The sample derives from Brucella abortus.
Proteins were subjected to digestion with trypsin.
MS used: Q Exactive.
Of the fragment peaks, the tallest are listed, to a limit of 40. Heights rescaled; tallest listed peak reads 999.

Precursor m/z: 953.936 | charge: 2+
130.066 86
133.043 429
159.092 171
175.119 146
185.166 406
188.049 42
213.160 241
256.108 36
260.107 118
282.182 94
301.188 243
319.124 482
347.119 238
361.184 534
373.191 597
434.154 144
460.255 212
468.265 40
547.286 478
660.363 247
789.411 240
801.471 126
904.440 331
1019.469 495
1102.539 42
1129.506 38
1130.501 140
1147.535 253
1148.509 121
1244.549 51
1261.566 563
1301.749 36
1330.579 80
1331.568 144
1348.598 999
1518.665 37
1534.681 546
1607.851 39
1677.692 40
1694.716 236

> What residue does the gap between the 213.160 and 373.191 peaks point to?
The match is cysteine (C) with carbamidomethylation: gap 160.031, residue mass 160.031.

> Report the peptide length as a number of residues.
The peptide has 16 residues.

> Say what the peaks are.
  133.04 imm C(cam)
  159.09 imm W
  175.12 y1
  185.17 a2
  213.16 b2
  260.11 int VC(cam)
  319.12 int C(cam)W-CO
  347.12 int C(cam)W
  361.18 y3
  373.19 b3
  434.15 int C(cam)WS
  460.26 y4
  547.29 y5
  660.36 y6
  789.41 y7
  904.44 y8
  1019.47 y9
  1129.51 y10-H2O
  1130.50 y10-NH3
  1147.54 y10
  1244.55 y11-NH3
  1261.57 y11
  1330.58 y12-H2O
  1331.57 y12-NH3
  1348.60 y12
  1534.68 y13
  1677.69 y14-NH3
  1694.72 y14

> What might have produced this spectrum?
1. IVC(cam)WSNQDDELSVGER | 99%